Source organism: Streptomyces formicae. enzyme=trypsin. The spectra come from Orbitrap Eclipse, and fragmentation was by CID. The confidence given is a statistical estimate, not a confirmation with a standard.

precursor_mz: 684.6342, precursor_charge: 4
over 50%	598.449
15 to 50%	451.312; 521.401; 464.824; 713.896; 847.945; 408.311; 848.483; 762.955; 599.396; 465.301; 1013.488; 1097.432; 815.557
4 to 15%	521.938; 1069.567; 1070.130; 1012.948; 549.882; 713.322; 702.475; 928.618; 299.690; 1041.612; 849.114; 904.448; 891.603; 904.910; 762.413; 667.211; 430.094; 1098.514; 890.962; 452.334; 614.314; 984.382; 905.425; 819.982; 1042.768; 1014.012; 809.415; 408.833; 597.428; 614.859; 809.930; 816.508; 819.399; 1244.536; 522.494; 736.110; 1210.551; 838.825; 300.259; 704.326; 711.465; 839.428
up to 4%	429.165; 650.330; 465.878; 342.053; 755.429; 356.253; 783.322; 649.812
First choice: [TMTpro]-IVANLLLGEQDFYDEIFK[TMTpro] - high
PTMs: a TMTpro tag on the N-terminus and a TMTpro tag on K18 | Molecular formula: C116[13C]14H201N23[15N]4O36 | Calculated mass: 2734.5079 Da | Error: -0.1 ppm | Intensity explained: 19% | Measured neutral mass: 2734.508 Da | Order not shown by the fragments: I1-N4, E9-E15
Fragment assignments: 299.690 y(2)(2+) | 356.253 y(3)(2+) | 451.312 y(1) | 702.475 b(4) | 711.465 y(3) | 815.557 b(5) | 819.399 y(10)(2+) | 839.428 y(11)-NH3(2+) | 847.945 y(11)(2+) | 904.448 y(12)(2+) | 928.618 b(6)